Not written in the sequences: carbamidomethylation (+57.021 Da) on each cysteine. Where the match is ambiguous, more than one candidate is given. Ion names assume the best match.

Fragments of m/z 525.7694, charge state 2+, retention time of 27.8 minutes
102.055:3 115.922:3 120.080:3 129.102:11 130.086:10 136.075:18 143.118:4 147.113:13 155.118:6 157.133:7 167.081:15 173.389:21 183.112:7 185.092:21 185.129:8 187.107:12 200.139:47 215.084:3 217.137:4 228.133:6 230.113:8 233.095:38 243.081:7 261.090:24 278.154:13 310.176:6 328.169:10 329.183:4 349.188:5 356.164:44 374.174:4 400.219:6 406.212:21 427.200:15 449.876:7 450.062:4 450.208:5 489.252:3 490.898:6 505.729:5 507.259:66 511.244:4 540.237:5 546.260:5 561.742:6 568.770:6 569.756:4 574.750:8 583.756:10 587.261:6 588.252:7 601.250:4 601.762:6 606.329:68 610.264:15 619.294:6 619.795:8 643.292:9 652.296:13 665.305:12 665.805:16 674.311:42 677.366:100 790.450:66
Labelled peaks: 147.113: y1 | 278.154: y2 | 349.188: y3 | 406.212: y4 | 507.259: y5 | 606.329: y6 | 677.366: y7 | 790.450: y8 | 261.090: b2 | 374.174: b3 | 129.102: y1-H2O | 130.086: y1-NH3 | 489.252: y5-H2O | 243.081: b2-H2O | 356.164: b3-H2O | 427.200: b4-H2O | 102.055: a1 | 233.095: a2 | 157.133: int LA-CO | 185.129: int LA | 230.113: int TGA | 329.183: int AVTG
Suggested sequence: EMLAVTGAMK - very strong
Calculated monoisotopic mass: 1049.5249 Da | Precursor error: -0.7 ppm | Cleavages seen: 8 of 9 | From protein: Dihydroxy-acid dehydratase (ilvD, A0A0D8FWM1) | Residues: 450-459

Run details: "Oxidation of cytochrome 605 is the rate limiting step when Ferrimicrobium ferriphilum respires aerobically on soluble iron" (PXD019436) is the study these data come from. Sample organism: Ferrimicrobium acidiphilum DSM 19497. Sample conditions: run type: fraction series; strain: DSM 19497; material: cells; fraction: basic reverse phase fraction 08. Digestion: trypsin. Tandem mass spectra were obtained on Orbitrap Fusion by means of HCD fragmentation.